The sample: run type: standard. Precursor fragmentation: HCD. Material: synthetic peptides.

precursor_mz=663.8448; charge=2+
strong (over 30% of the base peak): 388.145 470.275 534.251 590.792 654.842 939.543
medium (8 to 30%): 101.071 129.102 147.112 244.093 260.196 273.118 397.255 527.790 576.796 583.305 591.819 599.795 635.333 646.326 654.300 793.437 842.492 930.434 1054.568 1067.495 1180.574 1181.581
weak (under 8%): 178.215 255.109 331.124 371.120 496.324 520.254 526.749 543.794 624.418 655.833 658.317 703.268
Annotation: {"y8": 939.543, "precursor-H2O²⁺": 654.842, "y8²⁺": 470.275, "b4": 388.145, "b11²⁺": 590.792, "b10²⁺": 534.251, "y9": 1054.568, "y10²⁺": 591.819, "int(QD)": 244.093, "y2": 260.196, "y10-NH3²⁺": 583.305, "y3": 397.255, "b9": 930.434, "b10": 1067.495, "y1": 147.112, "y11²⁺": 635.333, "y9²⁺": 527.790, "y1-H2O": 129.102, "Imm-Q": 101.071, "b11+i": 1181.581, "y7": 842.492, "b11": 1180.574, "b3": 273.118, "y4": 496.324, "y5": 624.418, "b4-NH3": 371.120, "b7": 703.268, "b3-H2O": 255.109, "int(SQD)": 331.124}
Likeliest peptide: GSQDPSMKVHIK (prob. 99%)
PTMs: none
Chemical formula: C56H95N17O18S
Calculated monoisotopic mass: 1325.6762 Da
Precursor error: -0.8 ppm
Intensity explained: 87%
Order taken from the database: S6-M7